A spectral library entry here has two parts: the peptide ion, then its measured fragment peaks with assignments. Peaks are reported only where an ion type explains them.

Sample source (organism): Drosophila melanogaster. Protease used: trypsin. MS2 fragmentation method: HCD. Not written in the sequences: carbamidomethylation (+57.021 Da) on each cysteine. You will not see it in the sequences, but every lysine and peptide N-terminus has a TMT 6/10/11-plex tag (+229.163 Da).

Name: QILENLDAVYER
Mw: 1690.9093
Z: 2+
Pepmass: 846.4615
mz_array: [112.087,136.076,158.093,175.119,228.135,230.170,244.093,265.119,287.136,293.114,304.162,330.236,343.162,358.230,443.320,450.199,467.226,471.315,584.401,637.331,713.442,827.486,837.953,979.485,1038.571,1055.598,1108.529,1126.637,1221.613,1334.696]
intensity_array: [0.12,0.35,0.18,1.00,0.10,0.92,0.10,0.09,0.09,0.10,0.08,0.22,0.08,0.60,0.11,0.14,0.08,0.38,0.29,0.95,0.24,0.33,0.08,0.19,0.08,0.38,0.18,0.18,0.26,0.26]
ann: ["immonium R-NH3","immonium Y","y1-NH3","y1","internal-NL","intact tag","internal-EN","internal-YE-CO","y2-NH3","internal-YE","y2","a1","internal-NLD","b1","a2","y3-NH3","y3","b2","b3","y5","b4","b5","prec-NH3²⁺","y8","b7-NH3","b7","y9","b8","y10","y11"]
Match probability: 99%

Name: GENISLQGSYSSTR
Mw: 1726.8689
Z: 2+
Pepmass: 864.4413
mz_array: [112.087,136.076,158.093,175.119,186.087,230.170,259.141,259.197,276.167,287.192,346.173,363.199,388.240,416.236,450.232,502.284,530.279,613.296,615.368,643.363,700.329,702.399,712.386,730.396,757.348,815.485,825.469,843.481,855.438,867.399,868.384,885.406,943.545,971.537,998.492,1028.560,1067.513,1085.523,1087.599,1097.581,1115.592,1198.608,1295.626,1312.649,1441.697]
intensity_array: [0.08,0.50,0.23,0.77,0.11,0.63,0.21,0.11,0.12,0.22,0.14,0.10,0.36,0.47,0.20,0.30,1.00,0.12,0.62,0.58,0.09,0.12,0.25,0.97,0.32,0.14,0.17,0.46,0.30,0.09,0.13,0.35,0.09,0.38,0.33,0.26,0.12,0.83,0.15,0.15,0.31,0.33,0.09,0.45,0.19]
ann: ["immonium R-NH3","immonium Y","y1-NH3","y1","internal-QG","intact tag","y2-NH3","a1","y2","b1","y3-NH3","y3","a2","b2","y4","a3","b3","y5","a4","b4","y6","a5","b5-H2O","b5","y7","a6","b6-H2O","b6","prec-H2O²⁺","y8-H2O","y8-NH3","y8","a7","b7","y9","b8","y10-H2O","y10","a9","b9-H2O","b9","y11","y12-NH3","y12","y13"]
Match probability: 99%